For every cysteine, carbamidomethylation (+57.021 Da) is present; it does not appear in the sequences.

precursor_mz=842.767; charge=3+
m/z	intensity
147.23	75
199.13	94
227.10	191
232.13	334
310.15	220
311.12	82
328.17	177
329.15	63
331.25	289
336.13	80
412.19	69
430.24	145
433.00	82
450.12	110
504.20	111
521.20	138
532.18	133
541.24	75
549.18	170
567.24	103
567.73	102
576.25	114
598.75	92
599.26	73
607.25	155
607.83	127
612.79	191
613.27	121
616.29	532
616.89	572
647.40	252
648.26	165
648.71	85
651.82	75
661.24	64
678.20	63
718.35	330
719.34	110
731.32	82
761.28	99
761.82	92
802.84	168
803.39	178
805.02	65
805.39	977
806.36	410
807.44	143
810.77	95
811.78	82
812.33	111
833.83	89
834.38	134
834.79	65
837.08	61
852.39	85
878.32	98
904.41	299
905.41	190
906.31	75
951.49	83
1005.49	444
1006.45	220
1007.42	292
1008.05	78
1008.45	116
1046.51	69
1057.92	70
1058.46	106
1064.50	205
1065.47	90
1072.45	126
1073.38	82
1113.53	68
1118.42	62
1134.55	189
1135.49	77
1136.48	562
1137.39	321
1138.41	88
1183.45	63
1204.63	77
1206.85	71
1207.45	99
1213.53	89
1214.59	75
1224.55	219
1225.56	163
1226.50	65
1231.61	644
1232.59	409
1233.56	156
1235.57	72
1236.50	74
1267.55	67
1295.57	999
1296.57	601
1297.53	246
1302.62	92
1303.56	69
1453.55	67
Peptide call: IGIQTVDHSLCAPETVSAATQTVK, probability 0.98
Mods: only the fixed ones
Monoisotopic mass: 2525.2796 Da
Matched intensity: 54%
Backbone bonds with an ion: 15 of 23
Precursor neutral mass: 2525.279 Da
Specificity: one end was not made by the enzyme
Residues the ladder does not order: G2-Q4, V6-S9, T20-V23
Assignments:
y1	147.23
b4	412.19
y11(2+)	567.73
y5	576.25
b11(2+)	612.79
y12(2+)	616.29
y6	647.40
y13(2+)	651.82
y7	718.35
y7 M+1	719.34
b14(2+)	761.28
b15-H2O(2+)	802.84
y23(3+)	805.02
y8	805.39
y8 M+1	806.36
b15(2+)	812.33
b16-H2O(2+)	852.39
y9	904.41
y9 M+1	905.41
b9	951.49
y10	1005.49
y10 M+1	1006.45
y19(2+)	1007.42
b10-H2O	1046.51
y20(2+)	1058.46
b10	1064.50
b10 M+1	1065.47
y11	1134.55
y11 M+1	1135.49
y23(2+) or b11-NH3	1207.45
b11	1224.55
b11 M+1	1225.56
y12	1231.61
y12 M+1	1232.59
b12	1295.57
b12 M+1	1296.57
y13	1302.62
y13 M+1	1303.56

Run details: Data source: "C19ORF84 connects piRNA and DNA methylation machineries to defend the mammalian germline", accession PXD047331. Organism: Mus musculus. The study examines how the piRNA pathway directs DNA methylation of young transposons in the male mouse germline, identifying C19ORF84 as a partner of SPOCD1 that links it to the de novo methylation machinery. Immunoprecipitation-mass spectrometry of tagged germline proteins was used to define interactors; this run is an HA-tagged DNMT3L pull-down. The protease here was trypsin. Acquisition: HCD on Orbitrap Fusion Lumos. Fragments were measured at unit resolution, so match them within 0.5 m/z.